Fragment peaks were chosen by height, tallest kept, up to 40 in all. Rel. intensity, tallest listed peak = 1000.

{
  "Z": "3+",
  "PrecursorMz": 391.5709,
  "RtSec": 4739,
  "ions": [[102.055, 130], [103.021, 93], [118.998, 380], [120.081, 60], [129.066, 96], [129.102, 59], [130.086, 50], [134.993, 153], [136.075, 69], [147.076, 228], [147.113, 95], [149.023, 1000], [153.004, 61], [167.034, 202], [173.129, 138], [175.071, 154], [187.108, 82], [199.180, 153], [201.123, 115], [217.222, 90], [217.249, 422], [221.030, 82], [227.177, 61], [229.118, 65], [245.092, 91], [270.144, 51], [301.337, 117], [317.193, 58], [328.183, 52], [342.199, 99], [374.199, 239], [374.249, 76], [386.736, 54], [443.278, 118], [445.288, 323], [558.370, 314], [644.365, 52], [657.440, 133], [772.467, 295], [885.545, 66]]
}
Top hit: SSLLDVLAARK
Estimated probability: 99%
Also possible: none found
Elemental formula: C51H93N15O16
Intensity explained: 35%
Backbone bonds with an ion: 8 of 10
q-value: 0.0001
Taxon: Mus musculus
Observed mass: 1171.691 Da
Annotation:
y1-H2O 129.102
y1-NH3 130.086
a2 147.076
y1 147.113
b2 175.071
b3-H2O 270.144
int(LDV) 328.183
int(LLD) 342.199
y3 374.249
y7(2+) 386.736
y8(2+) 443.278
y4 445.288
y5 558.370
y6 657.440
y7 772.467
y8 885.545

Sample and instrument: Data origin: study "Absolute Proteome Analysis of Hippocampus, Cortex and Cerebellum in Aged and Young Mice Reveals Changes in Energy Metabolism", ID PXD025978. The sample comes from Mus musculus. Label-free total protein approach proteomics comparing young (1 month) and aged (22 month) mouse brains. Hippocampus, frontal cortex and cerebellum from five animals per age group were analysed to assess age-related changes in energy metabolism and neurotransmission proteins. Conditions of this sample: strain: C57BL/10J; extract: SDS lysate, MED FASP LysC and trypsin digest. Digest: trypsin. Fragment spectra were generated by HCD and measured on Q Exactive HF.